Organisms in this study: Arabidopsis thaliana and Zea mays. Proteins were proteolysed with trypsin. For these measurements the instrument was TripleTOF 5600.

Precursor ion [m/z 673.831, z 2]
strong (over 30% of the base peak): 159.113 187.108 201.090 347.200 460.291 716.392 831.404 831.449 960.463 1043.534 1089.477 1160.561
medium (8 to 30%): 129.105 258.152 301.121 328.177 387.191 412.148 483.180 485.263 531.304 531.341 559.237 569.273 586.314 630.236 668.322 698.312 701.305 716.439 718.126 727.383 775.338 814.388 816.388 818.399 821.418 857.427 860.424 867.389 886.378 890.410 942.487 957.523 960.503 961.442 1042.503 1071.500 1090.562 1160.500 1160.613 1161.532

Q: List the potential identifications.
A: SVAEEDGQALAEK
Reliability: confident

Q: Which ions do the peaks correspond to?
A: 129.105 y1-H2O | 159.113 a2 | 187.108 b2 | 201.090 int AE | 258.152 b3 | 347.200 y3 | 387.191 b4 | 460.291 y4 | 531.304 y5 | 716.392 y7 | 814.388 y8-NH3 | 831.404 y8 | 942.487 y9-H2O | 960.463 y9 | 1071.500 b11 | 1089.477 y10 | 1160.561 y11

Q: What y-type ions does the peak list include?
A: y3, y4, y5, y7, y8, y9, y10 and y11.